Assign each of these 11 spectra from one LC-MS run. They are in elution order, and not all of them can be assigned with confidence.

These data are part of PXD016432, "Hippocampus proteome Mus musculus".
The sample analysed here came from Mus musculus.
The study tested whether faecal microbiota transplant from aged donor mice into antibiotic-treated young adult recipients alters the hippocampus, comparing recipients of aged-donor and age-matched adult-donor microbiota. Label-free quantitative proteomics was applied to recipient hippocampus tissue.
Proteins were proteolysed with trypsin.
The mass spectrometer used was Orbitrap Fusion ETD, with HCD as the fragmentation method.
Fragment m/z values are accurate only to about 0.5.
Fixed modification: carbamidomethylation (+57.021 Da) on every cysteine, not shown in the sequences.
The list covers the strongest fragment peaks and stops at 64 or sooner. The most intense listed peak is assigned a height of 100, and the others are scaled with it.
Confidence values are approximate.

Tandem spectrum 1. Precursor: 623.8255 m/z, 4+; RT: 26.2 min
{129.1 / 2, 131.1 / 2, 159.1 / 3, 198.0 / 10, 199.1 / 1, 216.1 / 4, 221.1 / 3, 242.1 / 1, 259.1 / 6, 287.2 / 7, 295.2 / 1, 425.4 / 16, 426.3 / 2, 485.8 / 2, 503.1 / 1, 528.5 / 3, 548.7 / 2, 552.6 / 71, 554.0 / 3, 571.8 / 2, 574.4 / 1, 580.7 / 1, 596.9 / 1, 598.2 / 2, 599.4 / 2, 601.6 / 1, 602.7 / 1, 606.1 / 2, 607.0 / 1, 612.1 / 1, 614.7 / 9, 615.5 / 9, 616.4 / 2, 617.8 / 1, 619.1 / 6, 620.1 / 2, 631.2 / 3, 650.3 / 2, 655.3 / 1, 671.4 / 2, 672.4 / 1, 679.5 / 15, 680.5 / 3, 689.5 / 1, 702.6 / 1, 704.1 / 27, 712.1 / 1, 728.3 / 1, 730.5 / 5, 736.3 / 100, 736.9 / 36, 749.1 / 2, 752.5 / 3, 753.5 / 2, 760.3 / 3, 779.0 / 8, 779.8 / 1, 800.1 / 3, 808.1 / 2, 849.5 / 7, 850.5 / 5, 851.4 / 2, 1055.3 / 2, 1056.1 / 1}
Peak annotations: y22+++ = 736.3 | y21+++ = 704.1 | y9++ = 425.4 | y14++ = 679.5 | b3-H2O+ = 198.0 | y24+++ = 779.0 | y9+ = 849.5 | b4+ = 287.2 | y9+ isotope = 850.5 | b3+ = 216.1 | b2+ = 159.1 | y8+ = 752.5 | y11++ = 554.0 | y21++ = 1055.3
Peptide call: ASGAPPGGQQRQGPPQ(+0.98)KPPGPAGPTR (prob. 0.60); ASGAPPGGQQRQ(+0.98)GPPQKPPGPAGPTR (prob. 0.15); ASGAPPGGQQ(+0.98)RQGPPQKPPGPAGPTR (prob. 0.05); ASGAPPGGQ(+0.98)QRQGPPQKPPGPAGPTR (prob. 0.05)
Positional isomers that this scan does not fully resolve.

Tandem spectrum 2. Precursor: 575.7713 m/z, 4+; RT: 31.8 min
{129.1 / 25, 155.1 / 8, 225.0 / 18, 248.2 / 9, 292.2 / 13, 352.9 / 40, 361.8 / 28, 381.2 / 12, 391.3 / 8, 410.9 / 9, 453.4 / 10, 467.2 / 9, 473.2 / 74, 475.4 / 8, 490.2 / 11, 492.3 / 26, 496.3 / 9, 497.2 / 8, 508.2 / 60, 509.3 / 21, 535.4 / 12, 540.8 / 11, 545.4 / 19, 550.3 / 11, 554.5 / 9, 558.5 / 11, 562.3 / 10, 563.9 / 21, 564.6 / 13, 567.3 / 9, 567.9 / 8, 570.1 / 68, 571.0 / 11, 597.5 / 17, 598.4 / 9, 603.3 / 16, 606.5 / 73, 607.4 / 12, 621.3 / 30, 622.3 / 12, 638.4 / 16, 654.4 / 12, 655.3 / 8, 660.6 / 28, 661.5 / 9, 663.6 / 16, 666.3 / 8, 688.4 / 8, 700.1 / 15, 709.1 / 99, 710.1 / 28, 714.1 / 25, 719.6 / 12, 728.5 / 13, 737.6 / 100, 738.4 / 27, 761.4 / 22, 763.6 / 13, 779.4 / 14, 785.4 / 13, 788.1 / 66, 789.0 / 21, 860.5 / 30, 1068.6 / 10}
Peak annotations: no assignments
Peptide call: unidentified

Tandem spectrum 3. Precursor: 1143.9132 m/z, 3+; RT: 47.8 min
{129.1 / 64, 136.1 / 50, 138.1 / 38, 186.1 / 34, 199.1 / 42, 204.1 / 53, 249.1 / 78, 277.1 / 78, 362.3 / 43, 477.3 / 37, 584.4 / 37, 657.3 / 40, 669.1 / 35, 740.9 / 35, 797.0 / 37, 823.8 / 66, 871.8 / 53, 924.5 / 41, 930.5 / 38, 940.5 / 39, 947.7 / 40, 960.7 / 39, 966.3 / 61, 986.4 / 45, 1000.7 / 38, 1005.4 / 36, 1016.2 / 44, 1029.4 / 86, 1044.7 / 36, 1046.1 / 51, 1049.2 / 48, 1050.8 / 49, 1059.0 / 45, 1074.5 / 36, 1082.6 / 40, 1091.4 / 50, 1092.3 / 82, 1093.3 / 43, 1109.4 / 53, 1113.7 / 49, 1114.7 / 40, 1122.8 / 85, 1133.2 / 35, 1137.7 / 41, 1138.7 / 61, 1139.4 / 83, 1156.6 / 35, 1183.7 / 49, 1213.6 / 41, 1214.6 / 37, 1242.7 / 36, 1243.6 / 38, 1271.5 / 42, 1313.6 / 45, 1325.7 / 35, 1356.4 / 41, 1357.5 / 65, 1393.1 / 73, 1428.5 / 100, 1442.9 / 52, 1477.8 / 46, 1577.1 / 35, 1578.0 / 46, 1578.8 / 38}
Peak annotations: no assignments
Peptide call: none found

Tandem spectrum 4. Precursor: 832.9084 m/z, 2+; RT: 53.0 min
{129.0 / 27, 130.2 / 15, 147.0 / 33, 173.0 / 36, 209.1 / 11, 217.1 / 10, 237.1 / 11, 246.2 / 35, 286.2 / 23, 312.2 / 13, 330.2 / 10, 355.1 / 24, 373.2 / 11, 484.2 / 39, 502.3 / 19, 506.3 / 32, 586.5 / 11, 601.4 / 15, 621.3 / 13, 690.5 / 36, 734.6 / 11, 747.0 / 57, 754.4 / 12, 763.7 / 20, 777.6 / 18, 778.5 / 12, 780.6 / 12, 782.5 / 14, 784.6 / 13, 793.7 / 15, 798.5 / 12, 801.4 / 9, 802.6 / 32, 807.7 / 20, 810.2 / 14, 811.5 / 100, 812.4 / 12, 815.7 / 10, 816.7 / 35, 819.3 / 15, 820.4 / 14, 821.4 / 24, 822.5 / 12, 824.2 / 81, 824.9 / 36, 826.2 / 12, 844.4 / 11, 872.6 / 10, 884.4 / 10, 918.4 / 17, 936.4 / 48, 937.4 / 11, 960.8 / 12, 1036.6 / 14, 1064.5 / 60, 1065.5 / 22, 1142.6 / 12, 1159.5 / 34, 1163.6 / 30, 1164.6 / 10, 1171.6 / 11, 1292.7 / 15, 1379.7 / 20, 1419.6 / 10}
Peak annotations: prec-H2O++ = 824.2 | y9+ = 1064.5 | y13++ = 747.0 | y8+ = 936.4 | b4-H2O+ = 484.2 | y12++ = 690.5 | b1+ = 173.0 | y2+ = 246.2 | b10+ = 1159.5 | y1+ = 147.0 | y4+ = 506.3 | y10+ = 1163.6 | y1-H2O+ = 129.0 | y7+ = 821.4 | b3-H2O+ = 355.1 | b2+ = 286.2 | y9+ isotope = 1065.5 | y12+ = 1379.7 | b4+ = 502.3 | y8-H2O+ = 918.4 | b5+ = 601.4 | y11+ = 1292.7 | y5+ = 621.3 | b10-NH3+ = 1142.6 | y7+ isotope = 822.5 | y8+ isotope = 937.4 | b3+ = 373.2 | b7+ = 844.4 | y10+ isotope = 1164.6 | b12+ = 1419.6
Peptide call: (+43.01)-ELSEVKDSLDMEVK (prob. 0.90)
Formula: C69H117N17O28S

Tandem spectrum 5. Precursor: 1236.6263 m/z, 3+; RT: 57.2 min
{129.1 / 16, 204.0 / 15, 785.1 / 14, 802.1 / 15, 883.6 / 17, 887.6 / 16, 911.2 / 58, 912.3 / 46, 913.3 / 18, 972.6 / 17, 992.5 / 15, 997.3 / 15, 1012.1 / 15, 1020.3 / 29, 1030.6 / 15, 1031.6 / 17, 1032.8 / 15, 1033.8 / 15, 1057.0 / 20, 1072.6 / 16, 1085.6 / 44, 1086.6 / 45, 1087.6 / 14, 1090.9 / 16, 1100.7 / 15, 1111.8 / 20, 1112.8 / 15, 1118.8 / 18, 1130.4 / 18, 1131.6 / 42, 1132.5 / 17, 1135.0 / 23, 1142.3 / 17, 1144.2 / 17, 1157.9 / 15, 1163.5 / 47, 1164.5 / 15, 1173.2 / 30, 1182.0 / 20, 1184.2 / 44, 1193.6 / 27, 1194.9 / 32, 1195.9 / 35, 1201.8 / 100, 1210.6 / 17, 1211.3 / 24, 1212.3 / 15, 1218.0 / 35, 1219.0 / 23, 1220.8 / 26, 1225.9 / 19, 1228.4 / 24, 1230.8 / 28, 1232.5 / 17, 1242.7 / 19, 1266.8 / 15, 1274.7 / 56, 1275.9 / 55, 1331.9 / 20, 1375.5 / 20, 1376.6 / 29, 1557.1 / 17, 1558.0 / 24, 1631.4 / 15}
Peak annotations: y9+ = 1131.6 | y21++ = 1218.0 | y24++ = 1375.5 | b18++ = 972.6 | y9+ isotope = 1132.5 | y22-H2O++ = 1266.8 | b19-H2O++ = 1012.1 | y17++ = 997.3 | y13++ = 785.1
Peptide call: AASAFFTYVSLN(+0.98)QEGKPMPVPQLVPETEDEKKR (prob. 0.30); AASAFFTYVSLNQEGKPMPVPQ(+0.98)LVPETEDEKKR (prob. 0.25); AASAFFTYVSLNQ(+0.98)EGKPMPVPQLVPETEDEKKR (prob. 0.05)
Positional isomers that this scan does not fully resolve.

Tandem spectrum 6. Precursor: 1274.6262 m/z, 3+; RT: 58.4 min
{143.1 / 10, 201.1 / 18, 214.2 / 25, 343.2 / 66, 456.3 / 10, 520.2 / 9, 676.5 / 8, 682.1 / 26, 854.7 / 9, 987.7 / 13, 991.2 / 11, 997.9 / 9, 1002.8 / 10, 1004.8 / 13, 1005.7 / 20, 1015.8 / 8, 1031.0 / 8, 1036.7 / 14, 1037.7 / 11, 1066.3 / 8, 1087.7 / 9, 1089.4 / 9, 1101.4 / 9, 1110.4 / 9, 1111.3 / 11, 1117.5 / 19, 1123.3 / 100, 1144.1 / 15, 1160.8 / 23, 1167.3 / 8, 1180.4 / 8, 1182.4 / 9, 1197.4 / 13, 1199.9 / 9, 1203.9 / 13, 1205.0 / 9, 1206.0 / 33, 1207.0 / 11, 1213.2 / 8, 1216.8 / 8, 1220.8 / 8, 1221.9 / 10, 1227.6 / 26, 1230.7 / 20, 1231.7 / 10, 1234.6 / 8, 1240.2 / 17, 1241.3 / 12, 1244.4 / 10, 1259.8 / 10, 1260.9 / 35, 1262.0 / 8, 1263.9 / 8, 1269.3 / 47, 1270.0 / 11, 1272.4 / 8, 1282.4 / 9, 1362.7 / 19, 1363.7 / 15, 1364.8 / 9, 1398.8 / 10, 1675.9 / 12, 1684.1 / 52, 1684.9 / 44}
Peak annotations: y28+++ = 1123.3 | b3+ = 343.2 | y28++ = 1684.1 | b11-NH3+ or y31+++ = 1227.6 | y11++ = 682.1 | b2+ = 214.2 | y29+++ = 1160.8 | b21++ = 1230.7 | y11+ = 1362.7 | y19++ = 1144.1 | y11+ isotope = 1363.7 | y8+ = 1036.7 | y16++ = 987.7 | y30+++ = 1203.9 | y8+ isotope = 1037.7 | b1+ = 143.1 | b4+ = 456.3 | y18++ = 1087.7 | b30+++ = 1182.4 | a11+ = 1216.8
Peptide call: (+43.01)-VAEIPFNSTNKYQLSIHETEDPNDNRYLLVMK (prob. 0.40)

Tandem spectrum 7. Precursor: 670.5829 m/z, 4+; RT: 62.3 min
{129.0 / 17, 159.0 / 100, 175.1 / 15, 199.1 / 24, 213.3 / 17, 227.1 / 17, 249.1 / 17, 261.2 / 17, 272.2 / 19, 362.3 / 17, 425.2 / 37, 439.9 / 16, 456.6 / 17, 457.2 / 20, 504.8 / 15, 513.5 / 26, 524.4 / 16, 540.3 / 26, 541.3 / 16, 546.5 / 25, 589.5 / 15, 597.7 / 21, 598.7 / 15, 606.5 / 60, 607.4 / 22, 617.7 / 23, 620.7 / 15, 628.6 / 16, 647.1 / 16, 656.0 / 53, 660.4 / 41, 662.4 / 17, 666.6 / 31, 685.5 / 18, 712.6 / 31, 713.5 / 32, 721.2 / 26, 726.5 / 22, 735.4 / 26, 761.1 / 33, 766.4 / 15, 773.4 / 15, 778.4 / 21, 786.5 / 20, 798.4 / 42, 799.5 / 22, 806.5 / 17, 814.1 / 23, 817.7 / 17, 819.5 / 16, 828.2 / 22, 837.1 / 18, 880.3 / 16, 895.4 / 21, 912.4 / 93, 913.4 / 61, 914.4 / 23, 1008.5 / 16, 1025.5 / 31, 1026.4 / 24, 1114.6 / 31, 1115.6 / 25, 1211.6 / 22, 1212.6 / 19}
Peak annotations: no assignments
Peptide call: unassigned

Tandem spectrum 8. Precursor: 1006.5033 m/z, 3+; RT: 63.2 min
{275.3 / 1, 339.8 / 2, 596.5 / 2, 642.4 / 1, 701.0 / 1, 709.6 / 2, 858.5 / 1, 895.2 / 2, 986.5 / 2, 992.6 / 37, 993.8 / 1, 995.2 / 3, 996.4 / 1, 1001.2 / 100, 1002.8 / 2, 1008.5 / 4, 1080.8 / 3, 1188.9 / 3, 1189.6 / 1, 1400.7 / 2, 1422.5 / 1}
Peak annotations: y21++ = 1080.8 | y23++ = 1188.9 | y17++ = 895.2 | y5++ = 339.8 | y12++ = 709.6 | b9+ = 986.5 | b5+ = 642.4 | b7+ = 858.5
Peptide call: (+43.01)-RLSLESEGANEGATAAPELSALEEAFRR (prob. 0.35)

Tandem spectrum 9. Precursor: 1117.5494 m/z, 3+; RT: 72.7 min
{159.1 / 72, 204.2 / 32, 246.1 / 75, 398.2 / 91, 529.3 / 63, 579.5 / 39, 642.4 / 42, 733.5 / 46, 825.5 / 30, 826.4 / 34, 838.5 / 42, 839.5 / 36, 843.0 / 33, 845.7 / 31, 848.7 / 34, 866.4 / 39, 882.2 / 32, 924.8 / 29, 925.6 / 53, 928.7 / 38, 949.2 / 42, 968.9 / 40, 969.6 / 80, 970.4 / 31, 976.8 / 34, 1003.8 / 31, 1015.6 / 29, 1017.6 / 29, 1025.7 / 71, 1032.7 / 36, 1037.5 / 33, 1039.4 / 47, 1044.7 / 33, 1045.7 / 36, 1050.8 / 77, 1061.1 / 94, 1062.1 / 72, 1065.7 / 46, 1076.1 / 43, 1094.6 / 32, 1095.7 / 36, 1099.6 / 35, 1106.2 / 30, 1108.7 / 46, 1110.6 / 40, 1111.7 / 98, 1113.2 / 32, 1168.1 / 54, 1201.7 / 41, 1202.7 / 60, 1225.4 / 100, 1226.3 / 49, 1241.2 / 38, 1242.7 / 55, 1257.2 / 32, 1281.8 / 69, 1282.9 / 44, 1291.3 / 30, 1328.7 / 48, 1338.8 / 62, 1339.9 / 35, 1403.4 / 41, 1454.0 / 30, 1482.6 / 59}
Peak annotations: prec-H2O+++ = 1111.7 | y20++ = 1061.1 | y2+ = 246.1 | imm(W) = 159.1 | y19++ = 1025.7 | y28++ = 1482.6 | y22++ = 1168.1 | y17++ = 925.6 | y12+ = 1328.7 | y15++ or b16++ = 838.5 | y21++ = 1110.6 | y18++ = 968.9 | y9+ = 1037.5 | y16++ = 882.2 | y7+ = 825.5 | y27++ = 1454.0
Peptide call: LSWGTENLDN(+0.98)VALSSSPIHSGFLVSFMVDAR (prob. 0.55); LSWGTEN(+0.98)LDNVALSSSPIHSGFLVSFMVDAR (prob. 0.30)
Positional isomers that this scan does not fully resolve.

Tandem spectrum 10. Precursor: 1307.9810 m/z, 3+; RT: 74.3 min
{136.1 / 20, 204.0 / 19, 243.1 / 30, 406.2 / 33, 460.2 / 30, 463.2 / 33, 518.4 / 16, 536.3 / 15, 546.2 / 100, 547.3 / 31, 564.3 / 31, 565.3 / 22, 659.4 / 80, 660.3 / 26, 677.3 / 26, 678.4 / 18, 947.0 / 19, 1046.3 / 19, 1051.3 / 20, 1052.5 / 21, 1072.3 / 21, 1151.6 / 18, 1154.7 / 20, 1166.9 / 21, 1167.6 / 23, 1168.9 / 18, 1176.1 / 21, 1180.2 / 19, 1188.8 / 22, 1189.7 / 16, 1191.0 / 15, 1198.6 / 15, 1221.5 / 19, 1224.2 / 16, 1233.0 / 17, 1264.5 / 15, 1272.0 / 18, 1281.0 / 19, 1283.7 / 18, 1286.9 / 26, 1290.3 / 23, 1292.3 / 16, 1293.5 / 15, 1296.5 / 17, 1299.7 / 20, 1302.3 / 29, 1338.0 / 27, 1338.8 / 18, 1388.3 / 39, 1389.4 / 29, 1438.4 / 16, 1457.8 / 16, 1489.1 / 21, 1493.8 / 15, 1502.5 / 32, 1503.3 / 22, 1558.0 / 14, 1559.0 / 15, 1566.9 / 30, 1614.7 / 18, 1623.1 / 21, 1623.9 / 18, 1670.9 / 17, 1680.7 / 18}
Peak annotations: y24++ = 1388.3 | y26++ = 1502.5 | y4+ = 460.2 | prec-H2O+++ = 1302.3 | y23++ = 1338.0 | b26++ = 1489.1 | y28++ = 1623.1 | imm(Y) = 136.1 | y22++ = 1281.0
Peptide call: (+43.01)-AEYGTLLQDLTNNITLEDLEQLKSACKEDIPSEK (prob. 0.30)

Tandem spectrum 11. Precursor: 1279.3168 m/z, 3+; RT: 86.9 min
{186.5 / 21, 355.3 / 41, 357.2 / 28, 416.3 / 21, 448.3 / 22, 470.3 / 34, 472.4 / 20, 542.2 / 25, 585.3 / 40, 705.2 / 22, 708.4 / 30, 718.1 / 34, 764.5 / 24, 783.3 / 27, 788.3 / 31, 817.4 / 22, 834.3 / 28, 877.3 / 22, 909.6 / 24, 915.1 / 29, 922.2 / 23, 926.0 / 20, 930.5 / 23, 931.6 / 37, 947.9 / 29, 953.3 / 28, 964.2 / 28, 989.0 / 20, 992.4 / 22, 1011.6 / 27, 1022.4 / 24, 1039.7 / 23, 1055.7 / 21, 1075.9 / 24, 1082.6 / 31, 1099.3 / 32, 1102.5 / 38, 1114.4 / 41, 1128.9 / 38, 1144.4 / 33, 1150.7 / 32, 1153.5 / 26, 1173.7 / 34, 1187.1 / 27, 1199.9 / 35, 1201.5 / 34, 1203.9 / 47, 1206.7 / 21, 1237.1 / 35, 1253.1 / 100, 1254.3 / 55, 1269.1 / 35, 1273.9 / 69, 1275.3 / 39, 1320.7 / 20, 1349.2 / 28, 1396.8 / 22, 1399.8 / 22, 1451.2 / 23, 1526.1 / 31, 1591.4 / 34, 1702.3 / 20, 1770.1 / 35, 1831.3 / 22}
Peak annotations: y19++ = 1102.5 | b23++ = 1269.1 | y30+++ = 1144.4 | y20++ = 1150.7 | y5+ = 708.4 | y16++ = 953.3 | y24++ = 1349.2 | b6+ = 783.3 | b21-H2O++ or b21-NH3++ = 1153.5 | b4+ = 542.2 | b16++ = 909.6 | y3+ = 448.3 | y11+ = 1399.8 | b32++ = 1831.3 | b14++ = 817.4
Peptide call: FQEHLQLQNLGINPANIGFSTLTMESDKFICIR at M+1 (prob. 0.45)